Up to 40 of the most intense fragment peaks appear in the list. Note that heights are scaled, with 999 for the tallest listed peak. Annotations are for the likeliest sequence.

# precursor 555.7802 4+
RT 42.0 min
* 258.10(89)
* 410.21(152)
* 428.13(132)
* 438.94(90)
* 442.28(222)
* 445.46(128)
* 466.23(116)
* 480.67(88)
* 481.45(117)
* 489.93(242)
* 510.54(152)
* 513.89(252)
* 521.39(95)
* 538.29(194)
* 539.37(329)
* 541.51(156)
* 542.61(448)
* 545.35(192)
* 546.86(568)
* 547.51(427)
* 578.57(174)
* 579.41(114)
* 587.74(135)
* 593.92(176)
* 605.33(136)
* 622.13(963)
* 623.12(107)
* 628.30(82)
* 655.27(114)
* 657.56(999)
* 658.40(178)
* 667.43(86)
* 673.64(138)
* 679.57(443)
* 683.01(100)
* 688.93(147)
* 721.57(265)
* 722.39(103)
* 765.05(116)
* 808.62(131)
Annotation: 513.89 (y_8^2), 622.13 (y_10^2), 657.56 (y_11^2), 721.57 (y_12^2), 765.05 (y_13^2), 510.54 (y_13^3), 808.62 (y_14^2), 539.37 (y_14^3), 679.57 (y_18^3), 442.28 (b_5), 605.33 (b_6), 489.93 (b_10^2)
Ranked matches: {"LASGIYSSQASEATYEHLHR": "99%"}
Modified residues: none
Theoretical neutral mass: 2219.0607 Da
Mass error: +13.9 ppm
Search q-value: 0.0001
Measured neutral mass: 2219.092 Da
Stretches of unproven order: L1-A2, S3-I5, S11-E12, A13-R20

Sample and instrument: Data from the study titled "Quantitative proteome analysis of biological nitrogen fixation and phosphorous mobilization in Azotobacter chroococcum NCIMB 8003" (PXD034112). Cells washed in phosphate buffer, sonicated, proteins precipitated with 2D Clean-Up kit, resuspended in urea buffer; label-free LC-MS/MS on Orbitrap Fusion. Experimental condition: organism: Azotobacter chroococcum; strain: NCIMB 8003; material: cells. Digestion: trypsin. The instrument in this experiment was Orbitrap Fusion; ions were fragmented by CID. Fragment masses are of low resolution, good to about 0.5 m/z.